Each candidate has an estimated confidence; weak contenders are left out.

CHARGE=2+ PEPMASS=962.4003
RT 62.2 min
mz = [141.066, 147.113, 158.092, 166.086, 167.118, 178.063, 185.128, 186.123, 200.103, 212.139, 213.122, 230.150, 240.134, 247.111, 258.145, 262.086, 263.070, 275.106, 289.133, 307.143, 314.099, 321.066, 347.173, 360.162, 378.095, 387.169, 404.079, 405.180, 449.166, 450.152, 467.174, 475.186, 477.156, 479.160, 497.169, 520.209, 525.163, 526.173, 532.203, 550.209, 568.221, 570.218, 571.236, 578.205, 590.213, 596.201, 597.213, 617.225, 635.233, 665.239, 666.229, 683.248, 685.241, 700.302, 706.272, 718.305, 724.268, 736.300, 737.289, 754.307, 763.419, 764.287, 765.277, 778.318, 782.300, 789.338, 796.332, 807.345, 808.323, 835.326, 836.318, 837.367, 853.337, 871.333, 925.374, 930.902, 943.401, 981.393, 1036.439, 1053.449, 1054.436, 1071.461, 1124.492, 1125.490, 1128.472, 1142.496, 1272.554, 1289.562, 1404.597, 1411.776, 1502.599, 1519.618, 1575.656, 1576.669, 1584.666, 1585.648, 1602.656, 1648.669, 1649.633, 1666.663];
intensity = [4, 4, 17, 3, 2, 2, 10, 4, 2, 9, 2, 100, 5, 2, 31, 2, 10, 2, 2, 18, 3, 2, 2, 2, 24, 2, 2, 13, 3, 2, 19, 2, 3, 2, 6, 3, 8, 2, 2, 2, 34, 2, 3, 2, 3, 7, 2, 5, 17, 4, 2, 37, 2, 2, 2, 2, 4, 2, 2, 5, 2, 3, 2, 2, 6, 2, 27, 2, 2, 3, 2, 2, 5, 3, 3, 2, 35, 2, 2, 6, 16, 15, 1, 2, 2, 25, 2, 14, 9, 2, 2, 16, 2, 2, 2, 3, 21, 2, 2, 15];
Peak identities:
* 230.15 = a2
* 683.25 = y5
* 943.40 = y7
* 568.22 = y4
* 258.15 = b2
* 796.33 = y6
* 1142.50 = y9
* 378.10 = M[Oxidation]DD internal
* 1602.66 = y13-CH4SO
* 467.17 = y3
* 307.14 = y2
* 635.23 = b5
* 1519.62 = y12
* 1054.44 = y8-NH3
* 1071.46 = y8
* 1666.66 = y13
* 1289.56 = y10
* 405.18 = b3
* 263.07 = M[Oxidation]D internal
* 1404.60 = y11
* 525.16 = M[Oxidation]DDF internal
* 782.30 = b6
* 1053.45 = y8-H2O
* 853.34 = b7
* 240.13 = b2-H2O
* 617.23 = b5-H2O
* 754.31 = a6
* 665.24 = y5-H2O
* 147.11 = y1
* 449.17 = y3-H2O
* 520.21 = b4
* 571.24 = b5-CH4SO
* 764.29 = b6-H2O
* 835.33 = b7-H2O
* 289.13 = y2-H2O
* 321.07 = C[Carbamidomethyl]C[Carbamidomethyl] internal
* 347.17 = FAQ internal
* 550.21 = y4-H2O
* 247.11 = VM[Oxidation] internal
* 1649.63 = y13-NH3
* 387.17 = b3-H2O
* 981.39 = b8
* 778.32 = y6-H2O
* 1502.60 = y12-NH3
* 1128.47 = b9
* 1125.49 = y9-H2O iso1
* 718.31 = b6-CH4SO
* 450.15 = y3-NH3
* 789.34 = b7-CH4SO
* 200.10 = AQ internal
* 262.09 = TC[Carbamidomethyl] internal
* 1124.49 = y9-H2O
Match: [Carbamidomethyl]-TVM[Oxidation]DDFAQFLDTC[Carbamidomethyl]C[Carbamidomethyl]K 60%; alternatively another sequence or form 40%
Neutral mass: 1922.786 Da

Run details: The sample was prepared from Mus musculus. Sample details: genotype: wild type; material: platelet releasate; treatment: thrombin 0.5 U/ml; time: 5 min; sex: male. Protease for the digest: trypsin. The spectra come from Q Exactive HF, and fragmentation was by HCD.